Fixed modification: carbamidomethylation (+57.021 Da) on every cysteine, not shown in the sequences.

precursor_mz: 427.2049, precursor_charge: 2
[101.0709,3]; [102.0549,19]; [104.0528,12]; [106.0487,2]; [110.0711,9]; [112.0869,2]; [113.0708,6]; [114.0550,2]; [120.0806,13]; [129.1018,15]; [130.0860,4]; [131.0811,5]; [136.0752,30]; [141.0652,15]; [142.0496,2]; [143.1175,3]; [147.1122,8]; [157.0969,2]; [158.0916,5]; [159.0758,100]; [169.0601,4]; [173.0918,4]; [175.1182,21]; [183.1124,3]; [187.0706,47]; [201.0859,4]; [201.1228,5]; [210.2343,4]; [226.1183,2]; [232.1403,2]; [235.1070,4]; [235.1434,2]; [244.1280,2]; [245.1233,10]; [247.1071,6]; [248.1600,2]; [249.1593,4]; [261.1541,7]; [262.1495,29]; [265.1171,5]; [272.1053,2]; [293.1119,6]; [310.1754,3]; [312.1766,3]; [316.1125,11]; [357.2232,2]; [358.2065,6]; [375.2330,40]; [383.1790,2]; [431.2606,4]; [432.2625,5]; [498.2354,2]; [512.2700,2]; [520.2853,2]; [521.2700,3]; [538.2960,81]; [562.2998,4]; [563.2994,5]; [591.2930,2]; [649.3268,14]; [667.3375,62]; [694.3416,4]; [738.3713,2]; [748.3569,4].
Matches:
* DAEYLSR - 99%
Molecular formula: C36H56N10O14; Calculated mass: 852.3977 Da; Mass error: -2.9 ppm; Backbone bonds with an ion: 6 of 6; Measured neutral mass: 852.395 Da
Fragment annotation:
ion	m/z
a2	159.08
y4	538.30
y5	667.34
b2	187.07
y3	375.23
imm(Y)	136.08
y2	262.15
y1	175.12
imm(E)	102.05
y5-H2O	649.33
b3	316.11
y2-NH3	245.12
int EY	293.11
y3-NH3	358.21
int EY-CO	265.12
y1-NH3	158.09
int LS	201.12
int AE-CO	173.09
int AE	201.09
b2-H2O	169.06
int LS-H2O	183.11
y4-NH3	521.27
imm(R-NH3)	112.09
y3-H2O	357.22
y6	738.37
y4-H2O	520.29

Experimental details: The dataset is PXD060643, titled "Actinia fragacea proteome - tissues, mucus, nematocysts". The material is from Actinia fragacea. Sample conditions: extract: SDT buffer protein extract, trypsin digest. Digestion was done with trypsin. Mass spectrometer Q Exactive HF, fragmentation HCD.